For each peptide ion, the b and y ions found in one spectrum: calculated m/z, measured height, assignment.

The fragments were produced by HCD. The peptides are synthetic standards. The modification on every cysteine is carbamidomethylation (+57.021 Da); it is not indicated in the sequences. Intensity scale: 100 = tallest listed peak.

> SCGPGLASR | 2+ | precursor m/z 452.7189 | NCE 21
1. 657.368, 100 (y_7+)
2. 643.287, 1 (b_7+)
3. 600.346, 29 (y_6+)
4. 572.250, 3 (b_6+)
5. 503.294, 4 (y_5+)
6. 446.272, 3 (y_4+)
7. 409.203, 12 (y_8++)
8. 333.188, 10 (y_3+)
9. 329.188, 8 (y_7++)
10. 305.091, 12 (b_3+)
11. 300.677, 6 (y_6++)
12. 262.151, 4 (y_2+)
13. 248.070, 48 (b_2+)

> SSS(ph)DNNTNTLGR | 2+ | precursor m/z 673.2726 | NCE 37
1. 1004.476, 58 (y_9+)
2. 889.449, 69 (y_8+)
3. 775.406, 73 (y_7+)
4. 661.363, 82 (y_6+)
5. 560.315, 75 (y_5+)
6. 446.272, 50 (y_4+)
7. 345.224, 46 (y_3+)
8. 232.140, 100 (y_2+)
9. 175.119, 26 (y_1+)
10. 175.071, 4 (b_2+)

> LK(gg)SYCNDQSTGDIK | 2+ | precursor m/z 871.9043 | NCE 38
1. 1387.579, 58 (y_12+)
2. 1300.547, 25 (y_11+)
3. 1137.484, 41 (y_10+)
4. 977.453, 27 (y_9+)
5. 863.411, 31 (y_8+)
6. 748.384, 23 (y_7+)
7. 620.325, 73 (y_6+)
8. 533.293, 49 (y_5+)
9. 443.261, 32 (b_3+)
10. 432.245, 36 (y_4+)
11. 375.224, 17 (y_3+)
12. 356.229, 28 (b_2+)
13. 260.197, 100 (y_2+)
14. 147.113, 61 (y_1+)

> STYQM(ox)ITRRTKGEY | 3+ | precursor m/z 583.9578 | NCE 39
1. 831.917, 17 (y_13++)
2. 781.393, 89 (y_12++)
3. 753.389, 33 (y_6+)
4. 699.862, 100 (y_11++)
5. 691.864, 17 (b_11++)
6. 635.832, 28 (y_10++)
7. 597.288, 11 (y_5+)
8. 562.315, 28 (y_9++)
9. 505.773, 11 (y_8++)
10. 496.240, 17 (y_4+)
11. 455.249, 11 (y_7++)
12. 189.087, 94 (b_2+)
13. 182.081, 72 (y_1+)

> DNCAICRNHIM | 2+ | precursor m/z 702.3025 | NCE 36
1. 1174.528, 12 (y_9+)
2. 1141.463, 31 (b_9+)
3. 1014.497, 38 (y_8+)
4. 1004.404, 70 (b_8+)
5. 943.460, 37 (y_7+)
6. 890.361, 14 (b_7+)
7. 830.376, 51 (y_6+)
8. 670.345, 23 (y_5+)
9. 644.789, 7 (y_10++)
10. 627.777, 13 (b_10++)
11. 587.768, 11 (y_9++)
12. 574.229, 3 (b_5+)
13. 571.235, 100 (b_9++)
14. 514.244, 5 (y_4+)
15. 472.234, 4 (y_7++)
16. 461.145, 30 (b_4+)
17. 445.684, 3 (b_7++)
18. 400.201, 14 (y_3+)
19. 390.108, 48 (b_3+)
20. 263.142, 23 (y_2+)
21. 230.077, 47 (b_2+)
22. 150.058, 16 (y_1+)

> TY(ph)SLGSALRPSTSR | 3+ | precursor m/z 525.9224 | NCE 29
1. 737.856, 23 (y_13++)
2. 616.341, 100 (y_12++)
3. 572.825, 18 (y_11++)
4. 547.283, 5 (y_5+)
5. 516.283, 43 (y_10++)
6. 487.773, 6 (y_9++)
7. 444.257, 2 (y_8++)
8. 432.117, 9 (b_3+)
9. 345.085, 23 (b_2+)
10. 175.119, 2 (y_1+)

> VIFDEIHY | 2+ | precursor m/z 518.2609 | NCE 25
1. 936.446, 8 (y_7+)
2. 823.362, 100 (y_6+)
3. 676.294, 10 (y_5+)
4. 561.267, 3 (y_4+)
5. 468.727, 3 (y_7++)
6. 432.224, 2 (y_3+)
7. 412.185, 5 (y_6++)
8. 319.140, 10 (y_2+)
9. 213.160, 29 (b_2+)